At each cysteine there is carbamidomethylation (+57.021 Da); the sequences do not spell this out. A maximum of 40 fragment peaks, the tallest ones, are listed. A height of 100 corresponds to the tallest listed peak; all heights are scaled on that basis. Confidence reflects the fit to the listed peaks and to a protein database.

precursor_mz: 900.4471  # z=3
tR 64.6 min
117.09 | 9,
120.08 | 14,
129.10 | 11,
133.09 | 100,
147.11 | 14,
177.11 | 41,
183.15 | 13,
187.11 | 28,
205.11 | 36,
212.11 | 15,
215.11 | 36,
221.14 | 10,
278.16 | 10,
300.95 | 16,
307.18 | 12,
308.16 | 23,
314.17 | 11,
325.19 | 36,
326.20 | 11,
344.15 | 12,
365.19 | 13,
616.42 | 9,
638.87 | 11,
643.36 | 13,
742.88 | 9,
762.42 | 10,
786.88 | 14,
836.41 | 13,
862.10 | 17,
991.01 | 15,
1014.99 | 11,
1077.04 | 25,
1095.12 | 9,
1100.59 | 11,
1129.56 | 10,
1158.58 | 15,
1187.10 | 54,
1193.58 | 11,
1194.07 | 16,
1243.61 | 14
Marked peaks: 643.36 [y5] | 1100.59 [y9] | 786.88 [y13 2+] | 836.41 [y14 2+ +V] | 1014.99 [y17 2+ +EEV] | 1193.58 [y20 2+ +EDI] | 862.10 [y22 3+ +VV] | 215.11 [b2 +DV] | 314.17 [b3 +V] | 187.11 [a2]
Top hit: DVVEDIEEVVGNWN[Deamidated]QSIEPDKQR [50%]; or DVVEDIEEVVGN[Deamidated]WNQSIEPDKQR [35%]
Positional isomers that this scan does not fully resolve.
Precursor neutral mass: 2698.319 Da

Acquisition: Experimental condition: material: bacterial cells; medium: meat simulation medium; time: exponential growth phase. Cleaved with trypsin. Acquisition details: instrument Q Exactive HF-X, fragmentation HCD.